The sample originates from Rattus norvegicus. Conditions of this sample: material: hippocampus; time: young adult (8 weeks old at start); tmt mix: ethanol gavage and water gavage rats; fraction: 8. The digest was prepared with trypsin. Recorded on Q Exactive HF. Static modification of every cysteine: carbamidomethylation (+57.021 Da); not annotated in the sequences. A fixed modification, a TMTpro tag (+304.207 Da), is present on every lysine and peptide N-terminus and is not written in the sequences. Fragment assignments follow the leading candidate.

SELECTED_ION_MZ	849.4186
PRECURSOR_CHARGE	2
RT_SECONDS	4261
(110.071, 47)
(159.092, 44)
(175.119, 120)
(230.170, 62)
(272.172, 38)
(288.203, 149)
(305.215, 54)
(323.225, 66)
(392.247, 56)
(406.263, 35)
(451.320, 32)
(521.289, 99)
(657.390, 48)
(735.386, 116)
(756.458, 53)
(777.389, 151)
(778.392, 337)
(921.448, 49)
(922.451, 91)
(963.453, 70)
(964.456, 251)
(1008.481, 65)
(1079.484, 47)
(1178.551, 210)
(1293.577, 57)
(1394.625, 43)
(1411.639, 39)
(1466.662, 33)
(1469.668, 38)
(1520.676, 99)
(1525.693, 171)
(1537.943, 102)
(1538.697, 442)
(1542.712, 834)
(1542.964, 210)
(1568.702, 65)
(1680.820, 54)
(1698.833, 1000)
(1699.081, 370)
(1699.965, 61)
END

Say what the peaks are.
y1 175.119, y2 288.203, y6 777.389, y8 963.453, b1 406.263, b2 521.289, b4 735.386, b6 921.448, b7 1008.481, imm. W 159.092, whole tag 305.215

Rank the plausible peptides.
TDVDADSWSEIR
Match confidence: 99%

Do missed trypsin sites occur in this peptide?
Missed sites: 0.

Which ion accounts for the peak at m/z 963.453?
m/z 963.453 is labelled y8, which refers to the last 8 residues (ADSWSEIR), charge 1+.

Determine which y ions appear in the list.
y1, y2, y6 and y8.

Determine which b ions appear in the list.
b1, b2, b4, b6 and b7.